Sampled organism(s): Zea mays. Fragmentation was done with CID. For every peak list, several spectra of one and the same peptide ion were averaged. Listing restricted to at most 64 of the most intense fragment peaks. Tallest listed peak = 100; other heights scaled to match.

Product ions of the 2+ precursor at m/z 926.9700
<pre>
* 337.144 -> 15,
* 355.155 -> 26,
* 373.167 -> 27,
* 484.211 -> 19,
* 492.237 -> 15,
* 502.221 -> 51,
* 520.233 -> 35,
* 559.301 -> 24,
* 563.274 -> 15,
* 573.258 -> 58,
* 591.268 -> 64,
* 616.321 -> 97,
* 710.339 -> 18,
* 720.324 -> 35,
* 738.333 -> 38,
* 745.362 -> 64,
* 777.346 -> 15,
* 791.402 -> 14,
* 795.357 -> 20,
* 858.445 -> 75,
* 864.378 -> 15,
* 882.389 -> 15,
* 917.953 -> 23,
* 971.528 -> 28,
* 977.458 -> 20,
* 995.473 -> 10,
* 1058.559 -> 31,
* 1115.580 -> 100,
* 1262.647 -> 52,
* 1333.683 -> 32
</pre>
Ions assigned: 559.301 y5, 616.321 y6, 745.362 y7, 858.445 y8, 971.528 y9, 1058.559 y10, 1115.580 y11, 1262.647 y12, 1333.683 y13, 791.402 y15(2+), 373.167 b4, 520.233 b5, 591.268 b6, 738.333 b7, 795.357 b8, 882.389 b9, 995.473 b10, 355.155 b4-H2O, 502.221 b5-H2O, 573.258 b6-H2O, 720.324 b7-H2O, 777.346 b8-H2O, 864.378 b9-H2O, 977.458 b10-H2O, 492.237 a5, 563.274 a6, 710.339 a7, 917.953 prec-H2O(2+)
Possible peptides:
  EAATFAFGSILEGPSVEK (confident)
Modifications: none | Theoretical neutral mass: 1851.9254 Da | Share of listed intensity explained: 97% | Stretches of unproven order: E1-A3, P14-K18